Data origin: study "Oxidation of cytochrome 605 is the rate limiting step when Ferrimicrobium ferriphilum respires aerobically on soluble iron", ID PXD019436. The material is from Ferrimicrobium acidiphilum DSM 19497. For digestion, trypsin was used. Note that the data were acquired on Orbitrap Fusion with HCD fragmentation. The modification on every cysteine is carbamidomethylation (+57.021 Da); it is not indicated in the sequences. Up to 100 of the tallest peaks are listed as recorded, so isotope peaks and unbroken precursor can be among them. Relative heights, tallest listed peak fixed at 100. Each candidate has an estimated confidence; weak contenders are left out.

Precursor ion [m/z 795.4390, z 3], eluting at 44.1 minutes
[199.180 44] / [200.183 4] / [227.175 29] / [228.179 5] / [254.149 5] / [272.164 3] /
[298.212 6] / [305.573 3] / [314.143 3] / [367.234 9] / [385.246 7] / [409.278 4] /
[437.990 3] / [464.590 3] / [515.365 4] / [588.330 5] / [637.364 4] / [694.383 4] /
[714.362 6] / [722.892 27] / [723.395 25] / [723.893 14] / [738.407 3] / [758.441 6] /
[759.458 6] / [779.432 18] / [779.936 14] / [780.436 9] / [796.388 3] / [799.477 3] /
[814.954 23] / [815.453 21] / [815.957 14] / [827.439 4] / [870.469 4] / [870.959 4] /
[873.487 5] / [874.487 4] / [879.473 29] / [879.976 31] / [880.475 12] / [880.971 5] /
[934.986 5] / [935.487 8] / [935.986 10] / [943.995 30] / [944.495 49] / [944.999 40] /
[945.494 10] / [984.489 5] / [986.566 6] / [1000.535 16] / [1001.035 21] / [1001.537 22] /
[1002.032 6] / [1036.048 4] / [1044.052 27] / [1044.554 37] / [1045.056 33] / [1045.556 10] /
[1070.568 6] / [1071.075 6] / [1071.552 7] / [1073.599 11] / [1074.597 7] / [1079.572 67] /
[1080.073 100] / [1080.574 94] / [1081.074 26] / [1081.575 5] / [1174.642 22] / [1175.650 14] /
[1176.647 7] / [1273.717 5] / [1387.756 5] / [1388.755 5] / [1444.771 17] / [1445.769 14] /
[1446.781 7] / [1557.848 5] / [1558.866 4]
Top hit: LIASLEEALGNVTSLDQDKVLR
Confidence: secure, 99%
Matched intensity: 94%
Backbone bonds with an ion: 16 of 21
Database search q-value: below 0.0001
Precursor neutral mass: 2383.295 Da
Residues the ladder does not order: Q17-D18, K19-R22
Peaks accounted for:
* 515.365 = y4
* 758.441 = y6
* 873.487 = y7
* 986.566 = y8
* 1073.599 = y9
* 1174.642 = y10
* 1273.717 = y11
* 637.364 = y11^2
* 1387.756 = y12
* 694.383 = y12^2
* 1444.771 = y13
* 722.892 = y13^2
* 1557.848 = y14
* 779.432 = y14^2
* 814.954 = y15^2
* 879.473 = y16^2
* 943.995 = y17^2
* 1000.535 = y18^2
* 1044.052 = y19^2
* 1079.572 = y20^2
* 227.175 = b2
* 298.212 = b3
* 385.246 = b4
* 827.439 = b8
* 870.469 = y16-H2O^2
* 870.959 = y16-NH3^2
* 934.986 = y17-H2O^2
* 935.487 = y17-NH3^2
* 1070.568 = y20-H2O^2
* 367.234 = b4-H2O
* 738.407 = b7-H2O
* 199.180 = a2
* 200.183 = a2 iso1
* 228.179 = b2 iso1
* 723.395 = y13^2 iso1
* 723.893 = y13^2 iso2
* 779.936 = y14^2 iso1
* 780.436 = y14^2 iso2
* 815.453 = y15^2 iso1
* 815.957 = y15^2 iso2
* 874.487 = y7 iso1
* 879.976 = y16^2 iso1
* 880.475 = y16^2 iso2
* 880.971 = y16^2 iso3
* 935.986 = y17-NH3^2 iso1
* 944.495 = y17^2 iso1
* 944.999 = y17^2 iso2
* 945.494 = y17^2 iso3
* 1001.035 = y18^2 iso1
* 1001.537 = y18^2 iso2
* 1002.032 = y18^2 iso3
* 1044.554 = y19^2 iso1
* 1045.056 = y19^2 iso2
* 1045.556 = y19^2 iso3
* 1071.075 = y20-H2O^2 iso1
* 1074.597 = y9 iso1
* 1080.073 = y20^2 iso1
* 1080.574 = y20^2 iso2
* 1081.074 = y20^2 iso3
* 1175.650 = y10 iso1
* 1176.647 = y10 iso2
* 1388.755 = y12 iso1
* 1445.769 = y13 iso1
* 1446.781 = y13 iso2